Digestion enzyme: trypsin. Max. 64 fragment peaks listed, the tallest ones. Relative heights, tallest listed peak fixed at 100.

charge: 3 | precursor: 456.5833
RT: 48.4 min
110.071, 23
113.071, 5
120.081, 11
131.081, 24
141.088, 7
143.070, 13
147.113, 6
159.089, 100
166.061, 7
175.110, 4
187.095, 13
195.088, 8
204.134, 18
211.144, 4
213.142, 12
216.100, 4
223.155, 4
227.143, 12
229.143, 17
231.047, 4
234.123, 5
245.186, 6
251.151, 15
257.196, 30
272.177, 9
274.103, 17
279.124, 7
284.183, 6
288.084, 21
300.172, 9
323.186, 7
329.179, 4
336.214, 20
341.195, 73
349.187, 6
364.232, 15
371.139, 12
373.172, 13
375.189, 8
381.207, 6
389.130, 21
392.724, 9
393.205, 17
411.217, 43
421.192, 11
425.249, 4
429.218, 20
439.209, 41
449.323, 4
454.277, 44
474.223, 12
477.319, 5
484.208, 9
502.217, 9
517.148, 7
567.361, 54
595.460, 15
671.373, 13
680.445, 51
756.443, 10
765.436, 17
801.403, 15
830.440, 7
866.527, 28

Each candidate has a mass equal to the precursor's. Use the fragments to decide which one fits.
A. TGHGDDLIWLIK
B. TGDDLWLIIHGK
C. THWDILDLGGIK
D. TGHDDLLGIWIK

Candidate B, TGDDLWLIIHGK.

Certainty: confident
Ion assignments: Imm-H 110.07, a2 131.08, y1 147.11, Imm-W 159.09, HG internal 195.09, y2 204.13, IH-28 internal 223.16, IH internal 251.15, LW-28 internal 272.18, b3 274.10, y5(2+) 284.18, GDD internal 288.08, LW internal 300.17, y3 341.20, IIH internal 364.23, b4 389.13, y7-17(2+) 425.25, y4 454.28, a5 474.22, LIIH internal 477.32, b5-18 484.21, b5 502.22, y5 567.36, y6 680.45, y7 866.53